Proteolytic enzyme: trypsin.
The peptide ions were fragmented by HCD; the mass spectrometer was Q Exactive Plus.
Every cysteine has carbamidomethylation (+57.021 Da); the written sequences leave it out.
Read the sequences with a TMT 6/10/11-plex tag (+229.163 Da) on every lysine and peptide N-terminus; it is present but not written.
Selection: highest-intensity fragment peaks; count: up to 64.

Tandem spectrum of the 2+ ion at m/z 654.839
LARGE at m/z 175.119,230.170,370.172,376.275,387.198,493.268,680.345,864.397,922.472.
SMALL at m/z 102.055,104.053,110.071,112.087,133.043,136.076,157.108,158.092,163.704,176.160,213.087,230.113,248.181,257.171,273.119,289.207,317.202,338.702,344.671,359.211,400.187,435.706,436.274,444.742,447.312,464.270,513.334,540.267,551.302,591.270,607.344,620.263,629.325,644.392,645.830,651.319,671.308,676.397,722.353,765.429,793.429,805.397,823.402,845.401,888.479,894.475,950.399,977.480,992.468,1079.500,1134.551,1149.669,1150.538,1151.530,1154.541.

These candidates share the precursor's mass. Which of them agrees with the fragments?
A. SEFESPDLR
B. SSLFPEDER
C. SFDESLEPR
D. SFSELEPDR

SFSELEPDR, choice D.

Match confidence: confident, 99%
Interpreted peaks:
175.119,y1
387.198,y3
629.325,y5
845.401,y7
992.468,y8
317.202,b1
464.270,b2
551.302,b3
680.345,b4
793.429,b5
922.472,b6
1134.551,b8
157.108,y1-H2O
158.092,y1-NH3
273.119,y2-NH3
370.172,y3-NH3
289.207,a1
436.274,a2
765.429,a5
894.475,a6
645.830,parent-H2O++
213.087,int. PD
102.055,Imm-E
112.087,Imm-R-NH3
230.170,intact tag